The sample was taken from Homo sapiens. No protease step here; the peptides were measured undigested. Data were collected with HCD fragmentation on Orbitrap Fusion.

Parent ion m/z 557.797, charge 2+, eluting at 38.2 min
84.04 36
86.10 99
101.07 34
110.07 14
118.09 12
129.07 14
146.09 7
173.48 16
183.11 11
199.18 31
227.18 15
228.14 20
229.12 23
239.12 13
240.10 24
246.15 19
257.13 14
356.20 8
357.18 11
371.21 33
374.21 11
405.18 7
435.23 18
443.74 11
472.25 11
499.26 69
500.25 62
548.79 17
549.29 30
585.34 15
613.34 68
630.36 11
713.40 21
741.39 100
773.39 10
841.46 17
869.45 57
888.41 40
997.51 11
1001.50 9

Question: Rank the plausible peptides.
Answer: RVDELQQQV
Probability correct: 99%

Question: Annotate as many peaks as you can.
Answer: b(6) (741.39), immonium L/I (86.10), b(8)++ (499.26), b(5) (613.34), b(4) (500.25), b(7) (869.45), immonium E-H2O (84.04), immonium Q (101.07), b(3) (371.21), prec-NH3++ (549.29), y(2)-NH3 (229.12), a(6) (713.40), y(2)-H2O (228.14), y(2) (246.15), b(7)++ (435.23), prec-H2O++ (548.79), a(7) (841.46), a(5) (585.34), QQ internal (257.13), y(1) (118.09), b(8) (997.51), y(3) (374.21), y(3)-NH3 (357.18), a(4) (472.25), y(3)-H2O (356.20)

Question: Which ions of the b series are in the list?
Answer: b3, b4, b5, b6, b7 and b8.

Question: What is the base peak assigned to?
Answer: m/z 741.39 is b(6): the first 6 residues (RVDELQ), charge 1+.